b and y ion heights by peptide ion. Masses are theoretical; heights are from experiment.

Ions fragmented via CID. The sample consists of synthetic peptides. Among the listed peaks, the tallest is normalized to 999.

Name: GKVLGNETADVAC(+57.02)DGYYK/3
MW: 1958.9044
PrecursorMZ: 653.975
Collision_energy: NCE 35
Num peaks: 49
186.124 12 b2
228.152 6 b5(2+)
237.123 4 y3(2+)
265.634 2 y4(2+)
285.174 16 b6(2+)
285.192 16 b3
310.176 100 y2
323.148 8 y5(2+)
398.276 72 b4
400.219 29 b8(2+)
403.163 156 y6(2+)
435.738 21 b9(2+)
438.681 198 y7(2+)
455.298 33 b5
473.239 86 y3
488.216 153 y8(2+)
493.251 196 b10(2+)
530.261 127 y4
542.785 596 b11(2+)
545.729 58 y9(2+)
569.341 366 b6
578.304 557 b12(2+)
581.248 83 y10(2+)
631.772 104 y11(2+)
645.288 638 y5
658.319 5 b13(2+)
696.293 28 y12(2+)
698.383 47 b7
715.833 134 b14(2+)
744.343 90 b15(2+)
753.314 44 y13(2+)
781.825 57 y14(2+)
799.431 40 b8
805.319 969 y6
825.875 241 b16(2+)
838.367 37 y15(2+)
870.468 105 b9
876.356 999 y7
887.901 26 y16(2+)
907.407 284 b17(2+)
975.424 78 y8
985.495 177 b10
1084.563 110 b11
1090.451 92 y9
1155.600 51 b12
1161.488 22 y10
1262.536 3 y11
1430.658 1 b14
1505.621 1 y13

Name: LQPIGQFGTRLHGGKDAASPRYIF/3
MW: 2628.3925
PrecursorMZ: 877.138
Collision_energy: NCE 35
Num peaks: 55
279.170 1 y2
339.203 1 b3
427.232 2 y7(2+)
442.234 1 y3
452.287 4 b4
462.751 1 y8(2+)
509.308 4 b5
549.806 3 b10(2+)
584.311 4 y10(2+)
598.335 3 y4
606.348 1 b11(2+)
637.367 3 b6
641.333 19 y12(2+)
674.878 45 b12(2+)
695.388 22 y5
703.389 11 b13(2+)
709.862 26 y13(2+)
731.899 10 b14(2+)
766.404 6 y14(2+)
782.420 24 y6
784.435 20 b7
795.947 30 b15(2+)
841.457 7 b8
844.455 54 y15(2+)
853.457 64 y7
853.460 64 b16(2+)
888.979 6 b17(2+)
894.979 8 y16(2+)
923.490 40 y17(2+)
924.494 98 y8
924.497 98 b18(2+)
942.504 4 b9
968.013 12 b19(2+)
997.024 50 y18(2+)
1016.540 1 b20(2+)
1039.521 41 y9
1061.053 19 y19(2+)
1089.564 156 y20(2+)
1094.590 2 b21(2+)
1098.605 7 b10
1146.106 44 y21(2+)
1167.616 8 y10
1176.122 1 b22(2+)
1194.632 999 y22(2+)
1211.690 11 b11
1224.637 7 y11
1232.664 5 b23(2+)
1258.661 3 y23(2+)
1281.659 20 y12
1348.748 9 b12
1405.770 1 b13
1418.718 3 y13
1462.791 1 b14
1531.802 1 y14
1590.886 1 b15

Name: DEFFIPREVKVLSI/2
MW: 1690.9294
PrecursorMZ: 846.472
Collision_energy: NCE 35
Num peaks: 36
245.077 79 b2
332.218 25 y3
392.145 527 b3
394.250 1 y7(2+)
431.286 28 y4
453.229 4 b7(2+)
472.300 2 y8(2+)
517.751 2 b8(2+)
520.827 78 y9(2+)
539.214 595 b4
559.381 130 y5
567.285 10 b9(2+)
577.369 41 y10(2+)
631.332 41 b10(2+)
650.903 80 y11(2+)
652.298 246 b5
658.450 85 y6
680.867 999 b11(2+)
724.437 475 y12(2+)
737.409 488 b12(2+)
749.350 14 b6
780.925 202 b13(2+)
787.492 19 y7
788.958 525 y13(2+)
905.452 49 b7
943.594 36 y8
1034.494 155 b8
1040.646 963 y9
1133.563 525 b9
1153.730 148 y10
1261.658 351 b10
1300.799 67 y11
1360.726 176 b11
1447.867 16 y12
1473.810 28 b12
1560.842 1 b13

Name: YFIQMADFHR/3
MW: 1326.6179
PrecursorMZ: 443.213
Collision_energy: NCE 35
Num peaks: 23
156.593 18 y2(2+)
175.119 67 y1
230.127 219 y3(2+)
287.640 83 y4(2+)
311.139 967 b2
312.178 305 y2
323.159 112 y5(2+)
388.679 176 y6(2+)
424.223 124 b3
452.708 373 y7(2+)
459.246 201 y3
552.282 118 b4
574.273 389 y4
577.260 20 b9(2+)
582.785 999 y9(2+)
645.310 254 y5
683.322 141 b5
754.359 17 b6
776.351 454 y6
869.386 71 b7
904.409 24 y7
1016.455 2 b8
1017.493 1 y8

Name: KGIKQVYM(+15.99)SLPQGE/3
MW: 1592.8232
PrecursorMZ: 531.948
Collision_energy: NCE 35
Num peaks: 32
148.060 1 y1
150.108 1 b3(2+)
186.124 1 b2
205.082 172 y2
214.155 1 b4(2+)
278.184 1 b5(2+)
299.208 7 b3
327.719 2 b6(2+)
333.140 6 y3
409.250 8 b7(2+)
427.303 12 b4
430.193 144 y4
526.284 1 b9(2+)
543.277 5 y5
555.361 5 b5
582.826 457 b10(2+)
630.309 15 y6
631.352 34 b11(2+)
648.319 5 y11(2+)
654.430 5 b6
695.382 999 b12(2+)
723.892 426 b13(2+)
733.371 58 y13(2+)
777.345 1 y7
817.493 18 b7
940.408 1 y8
964.528 5 b8
1039.476 1 y9
1051.560 1 b9
1164.645 7 b10
1167.535 1 y10
1261.697 1 b11

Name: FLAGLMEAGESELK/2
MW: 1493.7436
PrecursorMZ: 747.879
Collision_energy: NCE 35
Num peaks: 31
260.197 71 y2
261.160 140 b2
332.197 54 b3
367.190 6 y7(2+)
389.218 138 b4
389.239 138 y3
431.711 36 y8(2+)
476.271 179 y4
497.232 23 y9(2+)
502.302 240 b5
553.774 28 y10(2+)
582.284 29 y11(2+)
605.314 176 y5
617.803 290 y12(2+)
633.343 226 b6
662.336 485 y6
674.345 67 y13(2+)
733.373 435 y7
762.385 95 b7
833.423 220 b8
862.415 551 y8
890.444 61 b9
993.456 999 y9
1019.487 120 b10
1106.519 183 b11
1106.540 183 y10
1163.561 297 y11
1234.598 384 y12
1235.561 265 b12
1347.682 38 y13
1348.645 99 b13

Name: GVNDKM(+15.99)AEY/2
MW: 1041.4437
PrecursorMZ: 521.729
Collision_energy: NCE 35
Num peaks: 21
157.097 30 b2
182.081 343 y1
257.635 1 b5(2+)
271.140 24 b3
311.124 50 y2
329.149 1 y5(2+)
331.152 1 b6(2+)
366.671 16 b7(2+)
382.161 24 y3
386.167 50 b4
431.192 429 b8(2+)
443.684 412 y7(2+)
493.218 8 y8(2+)
514.262 1 b5
529.196 16 y4
657.291 60 y5
661.297 39 b6
732.334 200 b7
772.318 77 y6
861.377 999 b8
886.361 247 y7

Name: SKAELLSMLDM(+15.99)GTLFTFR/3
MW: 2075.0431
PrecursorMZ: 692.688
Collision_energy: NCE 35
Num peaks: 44
212.121 6 y3(2+)
216.134 14 b2
265.153 11 b5(2+)
287.171 8 b3
322.187 97 y2
342.197 33 y5(2+)
365.211 12 b7(2+)
416.214 62 b4
421.232 27 y7(2+)
423.235 223 y3
487.273 76 b9(2+)
494.750 49 y8(2+)
529.298 171 b5
544.786 133 b10(2+)
552.263 101 y9(2+)
570.303 600 y4
608.805 120 y10(2+)
618.304 238 b11(2+)
642.382 518 b6
646.815 145 b12(2+)
674.325 831 y11(2+)
683.388 934 y5
697.339 48 b13(2+)
717.841 417 y12(2+)
729.414 169 b7
753.881 249 b14(2+)
774.383 999 y13(2+)
784.435 78 y6
827.415 202 b15(2+)
841.457 241 y7
860.455 179 b8
877.939 112 b16(2+)
895.447 52 y15(2+)
951.473 58 b17(2+)
973.539 128 b9
988.492 338 y8
995.013 49 y17(2+)
1088.566 100 b10
1103.519 98 y9
1216.603 9 y10
1235.601 12 b11
1292.622 4 b12
1347.644 2 y11
1393.670 11 b13

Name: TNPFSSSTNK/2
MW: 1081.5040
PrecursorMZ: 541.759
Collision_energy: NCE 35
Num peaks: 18
216.098 270 b2
261.156 7 y2
313.151 6 b3
362.203 7 y3
434.214 669 y8(2+)
449.235 25 y4
460.219 24 b4
491.235 20 y9(2+)
536.267 24 y5
547.251 1 b5
623.299 71 y6
634.283 7 b6
721.315 3 b7
770.368 30 y7
822.363 5 b8
867.421 999 y8
936.406 4 b9
981.464 1 y9

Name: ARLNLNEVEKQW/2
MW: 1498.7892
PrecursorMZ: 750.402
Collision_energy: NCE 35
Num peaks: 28
228.146 8 b2
333.156 87 y2
341.230 5 b3
406.225 5 b7(2+)
455.272 24 b4
461.251 85 y3
466.727 2 y7(2+)
520.280 5 b9(2+)
523.269 1 y8(2+)
568.357 52 b5
580.291 3 y9(2+)
584.328 36 b10(2+)
590.293 65 y4
636.833 6 y10(2+)
648.357 999 b11(2+)
682.399 55 b6
689.362 49 y5
714.883 5 y11(2+)
811.442 183 b7
818.404 12 y6
910.510 269 b8
932.447 19 y7
1039.553 404 b9
1045.531 7 y8
1159.574 3 y9
1167.648 621 b10
1272.658 9 y10
1295.707 6 b11

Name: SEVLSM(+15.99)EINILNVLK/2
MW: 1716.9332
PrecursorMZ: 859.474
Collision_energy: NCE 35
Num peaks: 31
260.197 90 y2
316.150 164 b3
359.265 81 y3
407.263 7 y7(2+)
429.234 110 b4
473.308 999 y4
516.266 39 b5
528.327 10 y9(2+)
586.392 588 y5
601.844 5 y10(2+)
645.360 125 y11(2+)
663.302 48 b6
699.476 171 y6
701.902 256 y12(2+)
751.437 343 y13(2+)
792.344 185 b7
813.519 716 y7
815.958 35 y14(2+)
905.428 278 b8
926.603 309 y8
1019.471 135 b9
1055.646 318 y9
1132.555 537 b10
1202.681 272 y10
1245.640 955 b11
1289.713 683 y11
1359.682 163 b12
1402.797 152 y12
1458.751 359 b13
1501.866 19 y13
1571.835 224 b14